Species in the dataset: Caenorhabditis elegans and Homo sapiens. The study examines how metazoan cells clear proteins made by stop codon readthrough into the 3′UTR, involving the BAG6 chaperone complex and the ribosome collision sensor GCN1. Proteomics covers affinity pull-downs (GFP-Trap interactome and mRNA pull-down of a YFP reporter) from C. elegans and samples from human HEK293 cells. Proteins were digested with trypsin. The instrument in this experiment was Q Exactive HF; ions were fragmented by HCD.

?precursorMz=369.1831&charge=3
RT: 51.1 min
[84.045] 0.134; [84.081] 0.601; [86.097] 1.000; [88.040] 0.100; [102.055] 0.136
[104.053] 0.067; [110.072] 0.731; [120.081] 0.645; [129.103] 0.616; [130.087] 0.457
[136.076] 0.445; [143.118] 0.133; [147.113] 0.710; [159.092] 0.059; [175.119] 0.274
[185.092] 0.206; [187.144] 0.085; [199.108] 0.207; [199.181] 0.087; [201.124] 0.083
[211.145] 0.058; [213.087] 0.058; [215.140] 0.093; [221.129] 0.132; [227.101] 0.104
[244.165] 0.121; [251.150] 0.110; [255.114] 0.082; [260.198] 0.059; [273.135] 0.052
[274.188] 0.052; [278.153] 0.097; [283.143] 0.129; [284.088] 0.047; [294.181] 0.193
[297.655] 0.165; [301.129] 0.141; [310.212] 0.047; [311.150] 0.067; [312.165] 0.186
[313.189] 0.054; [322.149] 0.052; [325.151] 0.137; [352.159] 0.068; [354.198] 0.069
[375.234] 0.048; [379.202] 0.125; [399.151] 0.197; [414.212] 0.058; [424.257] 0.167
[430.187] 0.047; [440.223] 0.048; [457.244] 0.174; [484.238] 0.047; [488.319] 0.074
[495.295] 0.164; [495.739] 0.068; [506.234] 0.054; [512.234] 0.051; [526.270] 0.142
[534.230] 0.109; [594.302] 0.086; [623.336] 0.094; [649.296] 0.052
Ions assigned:
y1 147.113
y2 294.181
y3 457.244
y4 594.302
y4++ 297.655
y5++ 354.198
y7++ 440.223
b2 227.101
b4 399.151
b5 512.234
b6 649.296
b6++ 325.151
y1-H2O 129.103
y1-NH3 130.087
y8-H2O++ 495.739
a2 199.108
a5 484.238
LH internal 251.150
HY-CO internal 273.135
HY internal 301.129
LHY internal 414.212
imm. E-H2O 84.045
imm. K-NH3 84.081
imm. L/I 86.097
imm. D 88.040
imm. E 102.055
imm. H 110.072
imm. F 120.081
imm. Y 136.076
Assignment: PEGDLHYFK (0.99)
PTMs: none
Molecular formula: C52H72N12O15
Theoretical neutral mass: 1104.5240 Da
Intensity explained: 69%
Neutral mass: 1104.527 Da
Order taken from the database: P1-E2, G3-D4